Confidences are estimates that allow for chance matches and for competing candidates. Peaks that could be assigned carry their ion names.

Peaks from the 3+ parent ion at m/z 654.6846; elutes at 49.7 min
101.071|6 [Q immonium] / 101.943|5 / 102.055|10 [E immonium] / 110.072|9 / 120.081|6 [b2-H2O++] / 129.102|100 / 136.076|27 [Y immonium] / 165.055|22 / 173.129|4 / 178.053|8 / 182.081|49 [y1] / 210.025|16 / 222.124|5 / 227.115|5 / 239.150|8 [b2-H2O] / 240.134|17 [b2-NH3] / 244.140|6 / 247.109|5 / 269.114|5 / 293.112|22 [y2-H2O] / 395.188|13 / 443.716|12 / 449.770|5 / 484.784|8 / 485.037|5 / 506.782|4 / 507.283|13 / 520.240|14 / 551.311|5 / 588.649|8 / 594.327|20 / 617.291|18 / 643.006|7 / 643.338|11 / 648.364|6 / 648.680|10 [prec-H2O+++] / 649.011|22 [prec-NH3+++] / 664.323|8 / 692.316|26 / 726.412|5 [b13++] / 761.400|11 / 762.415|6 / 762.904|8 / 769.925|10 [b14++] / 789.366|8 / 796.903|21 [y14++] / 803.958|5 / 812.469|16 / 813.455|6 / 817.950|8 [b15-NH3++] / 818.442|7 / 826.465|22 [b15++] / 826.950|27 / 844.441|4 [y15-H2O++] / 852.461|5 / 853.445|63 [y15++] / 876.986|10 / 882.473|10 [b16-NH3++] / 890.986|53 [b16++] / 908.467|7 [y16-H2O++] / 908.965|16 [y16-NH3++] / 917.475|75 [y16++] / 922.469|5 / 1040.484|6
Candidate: KQLAAARGQRLEESLEY
Certainty: 0.99
Modifications: none | Chemical formula: C84H140N26O28 | Theoretical neutral mass: 1961.0330 Da | Precursor mass error: -0.5 ppm | Matched intensity: 49% | Bonds covered: 7 of 16 | Residues whose order the peaks leave open: A4-E13

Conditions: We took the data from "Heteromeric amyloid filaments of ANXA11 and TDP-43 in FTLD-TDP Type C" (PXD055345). The sample was prepared from Homo sapiens. Recorded for this sample: material: prefrontal cortex, sarkosyl-insoluble filament extract; clinical group: FTLD-TDP type C; extract: sarkosyl-insoluble, chymotrypsin digest; fraction: 3. The digesting enzyme was chymotrypsin. Recorded with HCD fragmentation (instrument: Q Exactive Plus).